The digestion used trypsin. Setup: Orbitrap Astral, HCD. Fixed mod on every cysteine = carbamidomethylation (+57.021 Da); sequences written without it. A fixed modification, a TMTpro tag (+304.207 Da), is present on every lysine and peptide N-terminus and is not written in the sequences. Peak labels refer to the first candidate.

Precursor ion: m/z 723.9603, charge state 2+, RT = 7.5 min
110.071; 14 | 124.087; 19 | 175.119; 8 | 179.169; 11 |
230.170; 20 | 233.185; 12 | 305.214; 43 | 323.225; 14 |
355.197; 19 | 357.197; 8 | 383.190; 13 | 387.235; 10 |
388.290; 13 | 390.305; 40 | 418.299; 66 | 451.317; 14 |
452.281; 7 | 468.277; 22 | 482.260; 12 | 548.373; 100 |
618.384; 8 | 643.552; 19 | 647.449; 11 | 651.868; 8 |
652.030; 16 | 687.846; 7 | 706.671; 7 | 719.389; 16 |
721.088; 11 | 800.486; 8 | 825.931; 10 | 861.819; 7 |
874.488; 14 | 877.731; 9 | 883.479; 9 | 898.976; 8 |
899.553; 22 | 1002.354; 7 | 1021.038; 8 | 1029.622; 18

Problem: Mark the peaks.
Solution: 451.317 [y1 +K], 548.373 [y2 +P], 1029.622 [y7], 418.299 [b1 +L], 800.486 [b5], 899.553 [b6 +V], 390.305 [a1], 383.190 [internal PEGV], 482.260 [internal PEGVV], 305.214 [intact tag]

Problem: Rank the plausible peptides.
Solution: LPEGVVPK, 98%

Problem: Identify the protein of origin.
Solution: Large ribosomal subunit protein mL66 (MRPS18A, Q9NVS2), residues 135 to 142.

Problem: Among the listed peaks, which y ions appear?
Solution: y1, y2 and y7.